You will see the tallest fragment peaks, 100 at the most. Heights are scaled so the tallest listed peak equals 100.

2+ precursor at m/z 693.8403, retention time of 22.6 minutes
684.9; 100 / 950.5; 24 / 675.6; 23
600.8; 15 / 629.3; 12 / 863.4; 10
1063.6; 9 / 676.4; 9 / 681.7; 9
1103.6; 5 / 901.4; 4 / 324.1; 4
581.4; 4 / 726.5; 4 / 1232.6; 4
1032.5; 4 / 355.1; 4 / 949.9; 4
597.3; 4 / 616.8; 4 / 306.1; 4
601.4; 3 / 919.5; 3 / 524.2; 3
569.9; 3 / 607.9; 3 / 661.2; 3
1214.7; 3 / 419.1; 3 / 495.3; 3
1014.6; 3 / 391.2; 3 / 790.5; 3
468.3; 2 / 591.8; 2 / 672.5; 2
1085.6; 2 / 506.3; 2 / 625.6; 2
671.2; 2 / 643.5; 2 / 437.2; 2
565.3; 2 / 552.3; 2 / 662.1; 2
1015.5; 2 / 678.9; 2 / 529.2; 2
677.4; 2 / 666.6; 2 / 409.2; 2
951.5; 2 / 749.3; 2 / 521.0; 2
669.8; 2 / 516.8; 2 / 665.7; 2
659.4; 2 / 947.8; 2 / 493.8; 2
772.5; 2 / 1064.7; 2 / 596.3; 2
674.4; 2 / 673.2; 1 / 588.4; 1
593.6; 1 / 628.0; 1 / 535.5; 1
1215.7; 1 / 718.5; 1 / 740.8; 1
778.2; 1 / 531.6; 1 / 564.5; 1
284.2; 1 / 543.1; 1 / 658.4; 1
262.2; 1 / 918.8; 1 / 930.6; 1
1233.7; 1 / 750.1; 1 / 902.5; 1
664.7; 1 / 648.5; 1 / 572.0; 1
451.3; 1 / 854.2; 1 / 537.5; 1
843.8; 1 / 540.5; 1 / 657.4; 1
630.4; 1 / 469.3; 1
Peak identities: 684.9 is parent-H2O++; 950.5 is y8; 600.8 is y10++; 629.3 is y11++; 863.4 is y7; 1063.6 is y9; 1103.6 is b10; 901.4 is b8-H2O; 324.1 is b3; 726.5 is y6; 1232.6 is b11; 1032.5 is b9; 597.3 is y5; 306.1 is b3-H2O; 919.5 is b8; 524.2 is b5; 1214.7 is b11-H2O; 1014.6 is b9-H2O; 790.5 is b7; 468.3 is y4; 1085.6 is b10-H2O; 506.3 is b5-H2O; 437.2 is b4; 1015.5 is b9-H2O isotope; 951.5 is y8 isotope; 1064.7 is y9 isotope; 1215.7 is b11-H2O isotope; 1233.7 is b11 isotope; 902.5 is b8-H2O isotope; 469.3 is y4 isotope
Leading candidate: EGHLSHEEIAEK[Label:13C(6)15N(2)], confident
PTMs: a heavy SILAC label on K12
Calculated monoisotopic mass: 1385.6667 Da
Precursor error: -0.4 ppm
Share of listed intensity explained: 60%
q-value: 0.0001
Precursor neutral mass: 1385.666 Da
Order not shown by the fragments: none

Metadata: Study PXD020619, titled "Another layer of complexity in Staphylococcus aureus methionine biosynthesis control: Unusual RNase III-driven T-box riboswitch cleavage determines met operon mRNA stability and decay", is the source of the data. organism=Staphylococcus aureus subsp. aureus str. Newman. Proteolysis: trypsin. Fragmentation was done with CID. MS2 resolution: low (0.5 m/z tolerance).